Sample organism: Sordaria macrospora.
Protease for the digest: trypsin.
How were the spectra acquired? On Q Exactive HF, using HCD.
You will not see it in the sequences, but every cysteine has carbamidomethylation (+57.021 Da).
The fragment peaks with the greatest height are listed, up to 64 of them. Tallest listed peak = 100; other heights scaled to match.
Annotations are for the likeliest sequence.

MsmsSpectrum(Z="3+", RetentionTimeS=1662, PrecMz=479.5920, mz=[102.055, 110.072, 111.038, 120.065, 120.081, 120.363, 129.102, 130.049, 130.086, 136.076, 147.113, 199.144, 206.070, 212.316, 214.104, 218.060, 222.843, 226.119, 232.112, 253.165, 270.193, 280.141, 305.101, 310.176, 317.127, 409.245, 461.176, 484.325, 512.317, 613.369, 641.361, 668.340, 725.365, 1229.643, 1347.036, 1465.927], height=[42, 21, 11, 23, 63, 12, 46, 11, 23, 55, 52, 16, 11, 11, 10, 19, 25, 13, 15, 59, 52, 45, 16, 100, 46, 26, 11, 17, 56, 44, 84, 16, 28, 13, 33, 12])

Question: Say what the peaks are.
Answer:
147.113	y1
310.176	y2
409.245	y3
668.340	y5
725.365	y6
270.193	b2
512.317	b4
641.361	b5
129.102	y1-H2O
130.086	y1-NH3
253.165	b2-NH3
484.325	a4
613.369	a5
199.144	internal VV
218.060	internal GC
317.127	internal GCV
102.055	immonium E
136.076	immonium Y

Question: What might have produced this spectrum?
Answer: LRLEEAGCVVYK (0.99)

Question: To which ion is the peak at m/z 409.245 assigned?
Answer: That's y3 at m/z 409.245, in other words the last 3 residues (VYK), charge 1+.

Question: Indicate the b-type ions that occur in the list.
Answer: b2, b4 and b5.